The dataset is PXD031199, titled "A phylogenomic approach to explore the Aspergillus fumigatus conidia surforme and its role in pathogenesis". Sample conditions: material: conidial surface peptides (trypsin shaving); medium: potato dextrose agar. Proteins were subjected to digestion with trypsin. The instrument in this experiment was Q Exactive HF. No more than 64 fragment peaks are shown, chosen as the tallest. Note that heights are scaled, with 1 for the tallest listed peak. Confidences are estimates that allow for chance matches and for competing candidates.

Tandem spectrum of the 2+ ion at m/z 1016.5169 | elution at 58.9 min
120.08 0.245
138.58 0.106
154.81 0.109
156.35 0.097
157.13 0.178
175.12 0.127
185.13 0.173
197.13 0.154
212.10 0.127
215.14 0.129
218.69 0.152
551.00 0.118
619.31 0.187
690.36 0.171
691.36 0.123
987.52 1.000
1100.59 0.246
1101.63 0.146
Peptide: ALTSDESDIIPSLAPAFER
Estimated confidence: 90%
Lower-ranked matches: nothing close
Theoretical neutral mass: 2031.0161 Da
Explained intensity: 73%
Bond coverage: 6 of 18
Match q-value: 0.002
Interpreted peaks: 175.12 [y1+], 619.31 [y5+], 690.36 [y6+], 987.52 [y9+], 1100.59 [y10+], 185.13 [b2+], 157.13 [a2+], 197.13 [internal-LT-H2O], 215.14 [internal-LT], 120.08 [imm F]